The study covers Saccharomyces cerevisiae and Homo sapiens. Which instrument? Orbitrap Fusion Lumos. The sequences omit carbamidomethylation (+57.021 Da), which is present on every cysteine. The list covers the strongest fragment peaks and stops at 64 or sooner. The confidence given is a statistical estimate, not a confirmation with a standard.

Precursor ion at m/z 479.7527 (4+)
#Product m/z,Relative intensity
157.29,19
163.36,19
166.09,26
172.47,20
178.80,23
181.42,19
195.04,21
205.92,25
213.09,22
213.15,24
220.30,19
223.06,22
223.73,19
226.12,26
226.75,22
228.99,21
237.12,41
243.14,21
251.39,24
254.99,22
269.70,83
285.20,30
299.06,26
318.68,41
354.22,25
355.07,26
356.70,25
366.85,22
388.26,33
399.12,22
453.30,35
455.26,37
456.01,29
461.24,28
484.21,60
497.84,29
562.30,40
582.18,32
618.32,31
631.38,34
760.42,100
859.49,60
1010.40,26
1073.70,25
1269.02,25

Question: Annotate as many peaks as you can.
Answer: 388.26 -> y3, 631.38 -> y5, 760.42 -> y6, 859.49 -> y7, 562.30 -> y9(2+), 285.20 -> b2, 354.22 -> b3-H3PO4, 453.30 -> b4-H3PO4, 455.26 -> prec-H3PO4(4+)

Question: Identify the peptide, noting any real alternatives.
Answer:
1. RKS[Phospho]VLETYVEDKLQK (prob. 98%)